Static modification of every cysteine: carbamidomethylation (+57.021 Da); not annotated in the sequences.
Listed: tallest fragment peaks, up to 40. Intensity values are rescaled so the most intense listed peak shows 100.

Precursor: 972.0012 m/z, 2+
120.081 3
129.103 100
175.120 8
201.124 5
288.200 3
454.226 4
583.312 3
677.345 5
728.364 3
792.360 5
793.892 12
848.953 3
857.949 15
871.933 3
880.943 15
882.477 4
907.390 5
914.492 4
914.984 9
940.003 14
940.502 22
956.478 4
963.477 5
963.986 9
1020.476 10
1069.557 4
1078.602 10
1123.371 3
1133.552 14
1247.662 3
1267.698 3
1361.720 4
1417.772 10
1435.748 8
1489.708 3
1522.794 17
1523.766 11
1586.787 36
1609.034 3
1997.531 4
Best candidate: DLKPENILLDDNM(ox)QIR - 99%
Modified residues: oxidation on M13 | Formula: C82H139N23O29S | Precursor mass error: +2.5 ppm | Matched intensity: 48% | Bonds covered: 12 of 15 | From protein: Phosphorylase b kinase gamma catalytic chain, liver/testis isoform (PHKG2, P15735) | Taxon: Homo sapiens | Observed mass: 1941.988 Da
Labelled peaks: 175.120: y1, 288.200: y2, 677.345: y5, 792.360: y6, 907.390: y7, 1020.476: y8, 1133.552: y9, 1489.708: y12, 1586.787: y13, 793.892: y13++, 857.949: y14++, 914.492: y15++, 583.312: b5, 728.364: y6-CH4SO, 956.478: y8-CH4SO, 1069.557: y9-CH4SO, 848.953: y14-H2O++, 201.124: a2, 940.003: prec-CH4SO++, 963.477: prec-NH3++, 454.226: int(PENI), 940.502: prec-CH4SO++ isotope, 963.986: prec-NH3++ isotope

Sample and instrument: This sample is of Homo sapiens origin. Sample details: method: Q Exactive, LC-MS/MS. The digest was prepared with trypsin. Which fragmentation method? HCD.